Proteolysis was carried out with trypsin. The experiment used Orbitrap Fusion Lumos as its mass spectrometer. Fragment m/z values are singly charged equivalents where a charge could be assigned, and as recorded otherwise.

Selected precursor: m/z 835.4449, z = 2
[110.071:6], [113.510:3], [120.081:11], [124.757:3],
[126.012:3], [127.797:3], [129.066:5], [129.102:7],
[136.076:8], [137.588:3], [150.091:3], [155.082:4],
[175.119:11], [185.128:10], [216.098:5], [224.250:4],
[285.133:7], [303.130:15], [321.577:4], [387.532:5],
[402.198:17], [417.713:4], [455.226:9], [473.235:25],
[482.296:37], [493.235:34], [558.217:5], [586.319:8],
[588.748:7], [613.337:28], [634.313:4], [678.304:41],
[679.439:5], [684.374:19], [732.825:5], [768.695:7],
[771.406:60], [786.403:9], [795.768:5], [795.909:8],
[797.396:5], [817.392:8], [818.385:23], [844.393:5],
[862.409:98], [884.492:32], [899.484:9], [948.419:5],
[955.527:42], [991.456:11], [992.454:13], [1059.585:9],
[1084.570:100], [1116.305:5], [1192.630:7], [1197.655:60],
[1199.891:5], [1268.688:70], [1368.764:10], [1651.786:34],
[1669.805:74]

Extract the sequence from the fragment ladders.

A precursor at m/z 835.4449 with charge 2+ means a neutral mass of 1668.875 Da.

y ions in order from the C-terminus, measured from water plus a proton (19.018):
y1 185.128: +166.110 = R(+10.01)
y? 482.296: +297.168 = an unresolved gap
y? 613.337: +131.041 = M
y? 684.374: +71.037 = A
y? 771.406: +87.032 = S
y? 884.492: +113.086 = L/I
y? 955.527: +71.035 = A
y? 1084.570: +129.043 = E
y? 1197.655: +113.085 = L/I
y? 1268.688: +71.033 = A
Gap between the last y ion and the whole peptide (MH+): 401.19 = an unresolved gap

b series, read from the N-terminus, starting from a proton (1.007):
b? 303.130: +302.123 = an unresolved gap
b? 402.198: +99.068 = V
b? 473.235: +71.037 = A
b? 586.319: +113.084 = L/I
b? 786.403: +200.084 = a gap consistent with A + E
b? 899.484: +113.081 = L/I

Sequence with mass gaps: [302.123 Da]VALEALSAM[297.168 Da]R[Label:13C(6)15N(4)]. L = Leu or Ile.

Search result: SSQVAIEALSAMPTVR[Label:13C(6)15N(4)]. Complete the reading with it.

302.123 = SSQ (calculated 302.123)
297.168 = PTV (calculated 297.169)
Peptide mass: 1668.874 Da (calculated).

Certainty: confident
Ions assigned: y(1) (185.128), internal SQ (216.098), b(3) (303.130), b(4) (402.198), b(5)-H2O (455.226), b(5) (473.235), y(4) (482.296), b(6) (586.319), y(5) (613.337), y(6) (684.374), y(7) (771.406), b(8) (786.403), y(8) (884.492), b(9) (899.484), y(9) (955.527), y(10) (1084.570), y(11) (1197.655), y(12) (1268.688)